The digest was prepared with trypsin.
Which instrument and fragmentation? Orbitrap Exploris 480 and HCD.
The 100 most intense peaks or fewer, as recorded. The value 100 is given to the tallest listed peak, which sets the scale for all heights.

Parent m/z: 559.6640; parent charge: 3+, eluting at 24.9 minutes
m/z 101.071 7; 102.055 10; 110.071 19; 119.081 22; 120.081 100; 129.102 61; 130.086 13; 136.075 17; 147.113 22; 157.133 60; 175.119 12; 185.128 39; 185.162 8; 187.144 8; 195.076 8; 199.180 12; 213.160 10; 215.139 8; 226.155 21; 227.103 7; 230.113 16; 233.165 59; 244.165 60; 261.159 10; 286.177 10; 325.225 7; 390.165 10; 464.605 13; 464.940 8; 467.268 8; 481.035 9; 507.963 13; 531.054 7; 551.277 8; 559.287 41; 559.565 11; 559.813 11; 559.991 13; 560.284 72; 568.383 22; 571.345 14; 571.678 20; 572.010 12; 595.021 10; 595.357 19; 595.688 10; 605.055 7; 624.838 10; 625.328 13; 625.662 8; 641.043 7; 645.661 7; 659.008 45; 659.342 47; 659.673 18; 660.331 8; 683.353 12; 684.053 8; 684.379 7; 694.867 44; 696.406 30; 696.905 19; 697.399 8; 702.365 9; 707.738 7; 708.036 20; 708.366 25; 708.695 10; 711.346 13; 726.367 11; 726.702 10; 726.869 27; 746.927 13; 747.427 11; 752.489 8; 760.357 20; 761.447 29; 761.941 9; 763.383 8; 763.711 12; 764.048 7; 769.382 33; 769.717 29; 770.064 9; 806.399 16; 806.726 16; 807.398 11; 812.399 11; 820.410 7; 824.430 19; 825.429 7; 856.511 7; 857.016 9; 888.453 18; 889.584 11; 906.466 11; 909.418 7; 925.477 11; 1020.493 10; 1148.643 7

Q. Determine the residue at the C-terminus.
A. That is lysine (K).

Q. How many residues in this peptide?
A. 15 residues.

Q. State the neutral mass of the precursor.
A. Taking the proton mass 1.00728 off the m/z and then multiplying by 3 gives 1675.970 Da.

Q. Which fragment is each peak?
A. 147.113 [y1]; 244.165 [y2]; 568.383 [y5]; 696.406 [y12++]; 464.605 [y12+++]; 746.927 [y13++]; 185.128 [b2]; 286.177 [b3]; 925.477 [b8]; 129.102 [y1-H2O]; 130.086 [y1-NH3]; 226.155 [y2-H2O]; 325.225 [y3-H2O]; 157.133 [a2]; 390.165 [int PEY]; 711.346 [int PEYIHA]; 102.055 [immonium E]; 110.071 [immonium H]; 136.075 [immonium Y]; 464.940 [y12+++ isotope]; 696.905 [y12++ isotope]; 747.427 [y13++ isotope]

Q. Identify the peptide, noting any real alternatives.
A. ALTPEYIHAIPKVPK
Confidence in the match: 99%